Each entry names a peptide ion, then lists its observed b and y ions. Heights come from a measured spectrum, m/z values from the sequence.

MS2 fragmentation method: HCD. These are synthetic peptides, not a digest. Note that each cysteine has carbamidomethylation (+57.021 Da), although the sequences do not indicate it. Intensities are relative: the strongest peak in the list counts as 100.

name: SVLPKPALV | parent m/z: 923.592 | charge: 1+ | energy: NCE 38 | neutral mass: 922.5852
peak_mz;int (%);ion
399.260;100;y4
187.108;52;b2
231.170;48;y2
624.408;25;y6
300.192;24;b3
622.392;11;b6
527.355;9;y5
302.207;7;y3
397.245;6;b4

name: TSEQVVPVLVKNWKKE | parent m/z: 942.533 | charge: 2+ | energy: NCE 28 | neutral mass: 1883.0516
peak_mz;int (%);ion
1240.741;100;y10
545.257;57;b5
446.188;28;b4
644.325;26;b6
1339.810;23;y11
276.155;18;y2
869.007;11;b15++
832.468;10;y6
931.536;10;y7
704.373;8;y5
1438.878;7;y12
404.250;5;y3
620.874;5;y10++
1044.620;5;y8
189.087;3;b2
318.130;3;b3
590.330;3;y4
670.408;3;y11++
848.493;3;y14++
1608.911;3;b14
148.060;2;y1
719.943;2;y12++
804.959;2;b14++
1052.599;2;b10
1480.816;2;b13

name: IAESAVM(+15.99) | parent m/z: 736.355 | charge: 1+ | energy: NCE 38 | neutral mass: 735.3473
peak_mz;int (%);ion
265.122;100;y2
166.053;99;y1
185.128;32;b2
472.240;23;b5
314.171;19;b3
336.159;15;y3
423.191;12;y4
401.203;11;b4
571.309;4;b6
552.233;2;y5
623.271;1;y6

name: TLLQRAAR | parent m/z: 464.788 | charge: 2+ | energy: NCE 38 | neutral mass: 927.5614
peak_mz;int (%);ion
175.119;100;y1
215.139;100;b2
317.193;50;y3
357.722;25;y6++
414.264;25;y7++
714.437;16;y6
754.457;16;b7
612.383;14;b5
683.420;14;b6
246.156;11;y2
301.180;11;y5++
237.151;7;y4++
328.223;7;b3
601.353;7;y5

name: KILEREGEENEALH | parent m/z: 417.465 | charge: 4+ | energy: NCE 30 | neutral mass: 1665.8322
peak_mz;int (%);ion
156.077;100;y1
269.161;71;y2
340.198;33;y3
478.264;29;b8++
542.785;18;b9++
469.241;15;y4
413.743;14;b7++
599.807;13;b10++
242.186;7;b2
320.711;5;b5++
385.232;5;b6++
583.283;4;y5
355.270;3;b3
170.603;2;y3++
292.145;1;y5++
664.328;1;b11++

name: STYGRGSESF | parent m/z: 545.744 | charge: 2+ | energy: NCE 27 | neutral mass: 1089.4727
peak_mz;int (%);ion
902.400;100;y8
838.369;49;b8
166.086;44;y1
739.337;42;y7
253.118;37;y2
925.401;37;b9
189.087;30;b2
451.704;13;y8++
709.326;8;b7
419.688;4;b8++
463.204;4;b9++
502.228;4;y9++
565.273;4;b5
622.294;4;b6
1003.448;3;y9
682.315;2;y6

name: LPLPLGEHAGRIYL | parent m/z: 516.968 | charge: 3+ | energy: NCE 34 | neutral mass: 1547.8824
peak_mz;int (%);ion
613.338;100;y11++
211.144;33;b2
508.270;11;y9++
564.812;11;y10++
669.880;11;y12++
692.409;11;y6
1015.532;10;y9
621.372;8;y5
829.468;8;y7
415.238;7;y7++
1225.669;5;y11
718.406;4;y13++
1128.616;3;y10
295.165;2;y2
324.228;2;b3
958.510;2;y8

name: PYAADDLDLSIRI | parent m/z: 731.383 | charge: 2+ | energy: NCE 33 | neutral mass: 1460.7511
peak_mz;int (%);ion
1201.642;100;y11
261.123;74;b2
1130.605;55;y10
332.160;54;b3
1059.568;39;y9
601.403;38;y5
1364.706;35;y12
944.541;31;y8
829.514;28;y7
716.430;24;y6
488.319;17;y4
403.198;11;b4
518.225;10;b5
633.251;7;b6
288.203;6;y2
401.287;4;y3
861.362;4;b8
665.836;2;b12++
682.856;1;y12++

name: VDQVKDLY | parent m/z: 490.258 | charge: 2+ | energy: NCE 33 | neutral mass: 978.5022
peak_mz;int (%);ion
182.081;100;y1
538.287;70;y4
343.161;60;b3
215.103;50;b2
637.356;38;y5
685.352;38;b6
880.441;36;y7
765.414;17;y6
798.436;14;b7
442.230;10;b4
295.165;7;y2
570.325;3;b5
383.211;2;y6++
410.192;1;y3

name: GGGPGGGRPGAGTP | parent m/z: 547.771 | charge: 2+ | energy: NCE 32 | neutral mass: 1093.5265
peak_mz;int (%);ion
116.071;100;y1
462.238;55;y11++
979.470;35;b13
490.239;25;b13++
826.417;23;y10
769.395;18;y9
490.749;15;y12++
596.290;13;b8
980.491;13;y12
326.146;11;b5
712.374;11;y8
217.118;9;y2
878.423;9;b12
269.124;8;b4
499.251;7;y6
821.401;7;b11
383.167;5;b6
439.715;5;b12++
172.072;4;b3
411.204;4;b11++
923.469;4;y11
115.050;2;b2
402.198;2;y5
655.352;2;y7
750.364;2;b10
693.343;1;b9

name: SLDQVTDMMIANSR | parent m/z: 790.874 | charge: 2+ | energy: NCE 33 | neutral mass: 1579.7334
peak_mz;int (%);ion
1038.471;100;y9
1137.539;35;y10
822.396;34;y7
201.123;31;b2
447.231;31;y4
937.423;28;y8
691.356;21;y6
444.209;18;b4
175.119;17;y1
560.315;17;y5
316.150;16;b3
376.194;12;y3
1380.625;11;y12
543.277;8;b5
262.151;7;y2
1265.598;6;y11
1021.433;5;b9
644.325;2;b6
890.392;2;b8
759.352;1;b7

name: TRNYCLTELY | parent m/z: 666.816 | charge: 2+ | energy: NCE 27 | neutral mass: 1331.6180
peak_mz;int (%);ion
1038.467;100;b8
182.081;36;y1
295.165;34;y2
1151.551;26;b9
808.377;23;b6
909.425;18;b7
455.216;13;b7++
695.293;12;b5
372.199;11;b3
519.737;9;b8++
424.208;5;y3
535.262;5;b4
576.279;5;b9++
348.150;3;b5++
404.692;3;b6++

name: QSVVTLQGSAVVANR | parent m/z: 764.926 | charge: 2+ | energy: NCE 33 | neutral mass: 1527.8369
peak_mz;int (%);ion
773.426;100;y8
901.485;92;y9
1115.617;91;y11
315.166;51;b3
1014.569;50;y10
1214.685;49;y12
216.098;34;b2
756.425;27;b7
360.199;21;y3
459.267;19;y4
716.405;17;y7
175.119;16;y1
629.373;13;y6
414.235;12;b4
558.336;12;y5
1313.754;11;y13
289.162;7;y2
515.282;4;b5
628.366;3;b6
1400.786;3;y14
451.246;2;y9++
507.788;1;y10++

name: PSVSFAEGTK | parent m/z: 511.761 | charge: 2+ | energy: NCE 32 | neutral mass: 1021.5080
peak_mz;int (%);ion
925.463;100;y9
739.362;81;y7
838.430;65;y8
185.092;54;b2
305.182;23;y3
652.330;23;y6
505.262;20;y5
434.225;13;y4
147.113;7;y1
284.160;7;b3
248.160;5;y2
371.193;5;b4
718.341;1;b7